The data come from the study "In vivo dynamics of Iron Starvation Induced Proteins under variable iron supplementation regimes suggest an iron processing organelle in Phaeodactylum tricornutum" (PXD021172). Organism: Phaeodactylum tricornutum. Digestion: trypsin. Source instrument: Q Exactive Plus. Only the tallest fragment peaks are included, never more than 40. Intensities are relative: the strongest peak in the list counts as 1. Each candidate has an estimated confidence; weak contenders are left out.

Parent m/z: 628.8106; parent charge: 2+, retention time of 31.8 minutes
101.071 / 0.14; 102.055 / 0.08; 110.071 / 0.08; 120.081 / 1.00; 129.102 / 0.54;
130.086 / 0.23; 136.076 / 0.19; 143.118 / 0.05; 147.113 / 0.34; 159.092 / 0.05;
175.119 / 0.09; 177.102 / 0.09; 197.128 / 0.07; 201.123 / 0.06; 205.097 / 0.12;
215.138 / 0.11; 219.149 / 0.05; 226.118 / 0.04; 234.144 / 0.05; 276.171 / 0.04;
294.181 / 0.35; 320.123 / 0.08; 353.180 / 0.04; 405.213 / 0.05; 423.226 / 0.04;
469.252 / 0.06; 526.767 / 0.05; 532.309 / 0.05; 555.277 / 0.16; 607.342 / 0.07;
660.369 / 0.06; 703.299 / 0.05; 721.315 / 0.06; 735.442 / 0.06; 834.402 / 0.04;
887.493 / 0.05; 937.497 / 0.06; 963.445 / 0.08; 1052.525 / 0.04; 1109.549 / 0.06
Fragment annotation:
120.081: imm F
129.102: y1-H2O
294.181: y2
147.113: y1
130.086: y1-NH3
555.277: y10 2+
205.097: b2
177.102: a2
963.445: b9
102.055: imm E
320.123: b3
607.342: y5
1109.549: y10
735.442: y6
937.497: y8
469.252: y8 2+
721.315: b7
405.213: y3-H2O
526.767: y9 2+
703.299: b7-H2O
276.171: y2-H2O
423.226: y3
1052.525: y9
834.402: b8
Hits:
1. FGDSDKALEFK [secure, 99%]
Modifications: none; Chemical formula: C57H85N13O19; Precursor error: -1.4 ppm; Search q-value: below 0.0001; Protein's organism: Phaeodactylum tricornutum; Residues whose order the peaks leave open: S4-D5